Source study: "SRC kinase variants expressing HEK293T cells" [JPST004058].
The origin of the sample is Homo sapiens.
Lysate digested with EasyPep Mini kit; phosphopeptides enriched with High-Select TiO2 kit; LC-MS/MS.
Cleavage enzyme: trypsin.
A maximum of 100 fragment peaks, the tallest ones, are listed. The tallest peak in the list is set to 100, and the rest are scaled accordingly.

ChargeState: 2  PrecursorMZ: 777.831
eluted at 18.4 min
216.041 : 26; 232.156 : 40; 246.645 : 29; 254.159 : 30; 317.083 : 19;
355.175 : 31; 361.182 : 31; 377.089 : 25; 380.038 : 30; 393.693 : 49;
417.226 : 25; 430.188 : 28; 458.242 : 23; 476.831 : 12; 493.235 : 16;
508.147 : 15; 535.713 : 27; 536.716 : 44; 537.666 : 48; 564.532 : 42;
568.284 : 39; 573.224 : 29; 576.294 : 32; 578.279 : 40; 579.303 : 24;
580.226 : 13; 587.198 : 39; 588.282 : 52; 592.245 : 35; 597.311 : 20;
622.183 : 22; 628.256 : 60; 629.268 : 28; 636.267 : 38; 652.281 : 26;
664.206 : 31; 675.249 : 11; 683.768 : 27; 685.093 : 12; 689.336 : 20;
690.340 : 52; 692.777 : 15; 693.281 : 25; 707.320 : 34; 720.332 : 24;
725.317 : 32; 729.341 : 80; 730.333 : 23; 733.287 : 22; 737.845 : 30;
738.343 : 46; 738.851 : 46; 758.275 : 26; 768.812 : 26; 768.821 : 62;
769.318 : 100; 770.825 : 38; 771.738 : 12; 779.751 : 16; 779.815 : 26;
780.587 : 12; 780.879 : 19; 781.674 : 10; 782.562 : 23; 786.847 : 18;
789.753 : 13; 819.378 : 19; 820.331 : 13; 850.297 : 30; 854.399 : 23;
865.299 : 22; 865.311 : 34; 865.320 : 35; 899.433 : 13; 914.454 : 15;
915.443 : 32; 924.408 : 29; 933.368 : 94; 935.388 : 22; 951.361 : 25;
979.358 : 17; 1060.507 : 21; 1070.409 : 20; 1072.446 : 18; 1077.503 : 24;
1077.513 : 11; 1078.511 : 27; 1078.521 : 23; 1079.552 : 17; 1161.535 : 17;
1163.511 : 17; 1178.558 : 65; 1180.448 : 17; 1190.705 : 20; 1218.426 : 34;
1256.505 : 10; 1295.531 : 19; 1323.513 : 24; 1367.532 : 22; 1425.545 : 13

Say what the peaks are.
576.294	y5+
933.368	y7+
1070.409	y8+
535.713	y8++
628.256	y10++
692.777	y11++
979.358	b8+
1323.513	b11+
1367.532	y11-NH3+
683.768	y11-H2O++
768.821	parent-H2O++
769.318	parent-NH3++
216.041	immonium Y(ph)
693.281	y11++ isotope

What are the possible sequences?
#1 AVEGQHNY[+79.9663]LC[+57.0215]AGR, fairly high

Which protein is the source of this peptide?
Glucocorticoid receptor (NR3C1, P04150), residues 448 to 460 (shared; other genes: 1).

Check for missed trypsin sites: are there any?
Zero.